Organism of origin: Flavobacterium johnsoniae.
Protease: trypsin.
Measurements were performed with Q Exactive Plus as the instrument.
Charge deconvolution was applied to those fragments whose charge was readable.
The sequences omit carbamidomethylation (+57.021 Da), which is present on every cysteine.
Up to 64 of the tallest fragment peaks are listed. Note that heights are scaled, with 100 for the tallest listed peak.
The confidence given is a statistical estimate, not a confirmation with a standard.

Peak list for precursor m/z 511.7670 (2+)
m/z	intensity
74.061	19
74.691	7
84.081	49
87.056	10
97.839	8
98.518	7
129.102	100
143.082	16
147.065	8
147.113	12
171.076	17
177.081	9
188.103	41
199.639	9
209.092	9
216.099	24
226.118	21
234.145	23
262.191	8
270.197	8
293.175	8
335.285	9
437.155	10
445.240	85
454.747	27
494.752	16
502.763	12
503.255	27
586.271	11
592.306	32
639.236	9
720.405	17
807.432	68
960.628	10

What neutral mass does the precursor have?
That works out to 1021.519 Da: (m/z − 1.00728) × 2.

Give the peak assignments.
imm. T (74.061), imm. K-NH3 (84.081), a1+ (87.056), y1-H2O+ (129.102), y1+ (147.113), a2+ (188.103), b2+ (216.099), y2+ (234.145), y4+ (445.240), y8++ (454.747), parent-H2O++ (502.763), parent-NH3++ (503.255), y5+ (592.306), y6+ (720.405), y7+ (807.432)

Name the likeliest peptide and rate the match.
#1 NTSKFPNSK (confident)

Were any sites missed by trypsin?
1, namely after K4.

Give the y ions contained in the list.
y1, y2, y4, y5, y6, y7 and y8.